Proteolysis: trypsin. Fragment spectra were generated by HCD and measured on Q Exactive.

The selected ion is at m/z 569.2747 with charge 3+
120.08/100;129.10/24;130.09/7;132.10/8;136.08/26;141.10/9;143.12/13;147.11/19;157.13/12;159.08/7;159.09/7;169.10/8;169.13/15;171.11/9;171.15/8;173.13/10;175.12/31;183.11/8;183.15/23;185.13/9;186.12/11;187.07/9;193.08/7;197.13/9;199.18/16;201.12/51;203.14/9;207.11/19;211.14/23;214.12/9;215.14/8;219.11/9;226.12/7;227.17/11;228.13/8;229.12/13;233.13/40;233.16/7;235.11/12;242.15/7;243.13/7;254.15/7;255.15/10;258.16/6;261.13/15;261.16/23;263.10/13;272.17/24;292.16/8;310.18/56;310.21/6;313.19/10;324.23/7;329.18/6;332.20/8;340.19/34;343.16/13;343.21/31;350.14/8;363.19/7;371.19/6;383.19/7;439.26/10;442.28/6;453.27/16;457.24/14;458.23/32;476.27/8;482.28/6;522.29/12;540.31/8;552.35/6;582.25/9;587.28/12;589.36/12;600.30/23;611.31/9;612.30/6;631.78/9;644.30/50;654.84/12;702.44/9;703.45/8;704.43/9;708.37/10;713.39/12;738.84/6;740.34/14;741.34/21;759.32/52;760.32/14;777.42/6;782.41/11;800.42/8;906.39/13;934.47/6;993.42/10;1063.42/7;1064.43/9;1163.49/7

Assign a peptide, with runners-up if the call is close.
M[Oxidation]IPLELSFDGEDAPR (high)

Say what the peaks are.
120.08,Imm-F
175.12,y1
197.13,b2-CH4SO
233.13,a2
255.15,y2-NH3
261.13,b2
272.17,y2
324.23,int(IPL)
340.19,int(PLE)
343.21,y3
350.14,int(SFD)
453.27,int(IPLE)
458.23,y4
587.28,y5
600.30,b5
644.30,y6
713.39,b6
759.32,y7
782.41,b7-H2O
800.42,b7
906.39,y8
993.42,y9

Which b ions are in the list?
b2, b5, b6 and b7.

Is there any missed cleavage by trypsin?
Count: 0.

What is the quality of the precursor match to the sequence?
The deviation from the calculated m/z of 569.2749 is -0.4 ppm.